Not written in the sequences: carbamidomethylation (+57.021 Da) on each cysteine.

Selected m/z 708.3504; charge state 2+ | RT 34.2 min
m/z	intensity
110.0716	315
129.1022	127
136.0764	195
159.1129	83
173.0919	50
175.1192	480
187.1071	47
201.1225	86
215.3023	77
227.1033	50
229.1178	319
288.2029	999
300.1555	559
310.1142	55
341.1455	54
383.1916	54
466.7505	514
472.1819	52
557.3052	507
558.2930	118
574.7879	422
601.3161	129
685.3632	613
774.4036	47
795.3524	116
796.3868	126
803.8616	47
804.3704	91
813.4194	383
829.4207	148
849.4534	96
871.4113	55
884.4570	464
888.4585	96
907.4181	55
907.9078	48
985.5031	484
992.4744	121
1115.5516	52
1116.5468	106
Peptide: IDAMTAQGAPGDIR
Confidence: high, 99%
Monoisotopic mass: 1414.6875 Da; Precursor mass error: -0.9 ppm; Explained intensity: 63%; Cleavages seen: 9 of 13; Protein: Cytochrome P450 (FRAAL3923, Q0RIU9); Protein's organism: Frankia alni; Precursor neutral mass: 1414.686 Da
Matched peaks: y2 (288.2029), y7 (685.3632), b3 (300.1555), y5 (557.3052), y10 (985.5031), y1 (175.1192), y9 (884.4570), y8 (813.4194), b2 (229.1178), y8-NH3 (796.3868), y11 (1116.5468), a2 (201.1225), int PGDI (383.1916), int APGD (341.1455), int TA (173.0919)

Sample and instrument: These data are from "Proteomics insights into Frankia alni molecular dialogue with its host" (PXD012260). Biological source: Frankia alni ACN14a. Recorded for this sample: strain: ACN14a. Digestion of the proteins employed trypsin. Instrument: Q Exactive.